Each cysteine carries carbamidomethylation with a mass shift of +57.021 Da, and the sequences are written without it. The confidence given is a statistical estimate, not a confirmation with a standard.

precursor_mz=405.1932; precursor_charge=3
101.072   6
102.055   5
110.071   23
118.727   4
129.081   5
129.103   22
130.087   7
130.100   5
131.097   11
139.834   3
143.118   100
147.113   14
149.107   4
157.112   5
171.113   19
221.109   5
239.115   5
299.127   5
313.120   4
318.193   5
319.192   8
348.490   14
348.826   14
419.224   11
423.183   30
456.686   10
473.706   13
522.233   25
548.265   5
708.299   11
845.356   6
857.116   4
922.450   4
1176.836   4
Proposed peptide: GIPTHCESGQK (very strong, 99%)
Modifications: only the fixed ones
Molecular formula: C49H80N16O18S
Calculated monoisotopic mass: 1212.5557 Da
Precursor mass error: +1.7 ppm
Source protein: Phytocyanin domain-containing protein (LOC112281611, A0A2K1KMZ0)
Residues: 112-122
Organism: Physcomitrium patens
Measured neutral mass: 1212.558 Da
Assignments: 101.072 [imm Q]; 102.055 [imm E]; 110.071 [imm H]; 129.103 [y1-H2O+]; 130.087 [y1-NH3+]; 143.118 [a2+]; 147.113 [y1+]; 171.113 [b2+]; 239.115 [internal TH]; 348.490 [y9+++]; 348.826 [y9+++ iso1]; 419.224 [y4+]; 423.183 [y7++]; 473.706 [y8++]; 522.233 [y9++]; 548.265 [y5+]; 708.299 [y6+]; 845.356 [y7+]

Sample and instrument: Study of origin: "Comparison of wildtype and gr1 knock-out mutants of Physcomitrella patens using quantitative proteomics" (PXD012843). Sampled organism(s): Physcomitrium patens. Sample details: material: protonema; treatment: high light; time: 1 h; mixed genotypes: wild type background (plastid roGFP2 sensor line) and gr1 knockout. Protease for the digest: trypsin. Setup: Q Exactive, HCD.